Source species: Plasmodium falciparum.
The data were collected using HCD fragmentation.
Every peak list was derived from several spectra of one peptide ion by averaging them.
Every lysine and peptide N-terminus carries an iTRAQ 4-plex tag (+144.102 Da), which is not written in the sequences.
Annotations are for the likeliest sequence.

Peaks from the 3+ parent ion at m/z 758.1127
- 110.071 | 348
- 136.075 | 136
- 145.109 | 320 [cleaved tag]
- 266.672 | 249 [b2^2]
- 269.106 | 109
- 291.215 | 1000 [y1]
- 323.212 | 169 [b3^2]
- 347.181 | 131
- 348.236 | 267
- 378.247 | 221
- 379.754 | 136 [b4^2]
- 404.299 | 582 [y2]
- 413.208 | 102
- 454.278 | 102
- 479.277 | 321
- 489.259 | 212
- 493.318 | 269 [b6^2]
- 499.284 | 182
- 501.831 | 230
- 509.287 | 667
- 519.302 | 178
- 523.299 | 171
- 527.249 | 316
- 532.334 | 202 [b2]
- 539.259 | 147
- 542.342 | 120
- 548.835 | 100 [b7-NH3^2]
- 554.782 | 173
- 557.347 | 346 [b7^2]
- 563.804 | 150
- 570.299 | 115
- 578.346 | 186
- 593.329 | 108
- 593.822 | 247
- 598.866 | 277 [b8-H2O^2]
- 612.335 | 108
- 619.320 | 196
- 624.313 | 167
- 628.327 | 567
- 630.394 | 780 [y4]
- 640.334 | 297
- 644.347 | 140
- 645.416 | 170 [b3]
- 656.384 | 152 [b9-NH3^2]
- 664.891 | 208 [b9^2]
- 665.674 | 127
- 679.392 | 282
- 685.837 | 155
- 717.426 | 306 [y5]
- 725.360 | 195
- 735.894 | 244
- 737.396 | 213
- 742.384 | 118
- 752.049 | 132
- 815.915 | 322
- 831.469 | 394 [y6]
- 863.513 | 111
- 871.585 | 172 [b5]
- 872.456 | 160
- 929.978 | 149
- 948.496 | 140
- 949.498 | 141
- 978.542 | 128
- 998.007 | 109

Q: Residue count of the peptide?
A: Its length is 16 residues.

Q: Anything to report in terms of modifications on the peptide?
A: No, none to report.

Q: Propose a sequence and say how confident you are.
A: KDLLINQTNINSPEIK (confidence 0.99)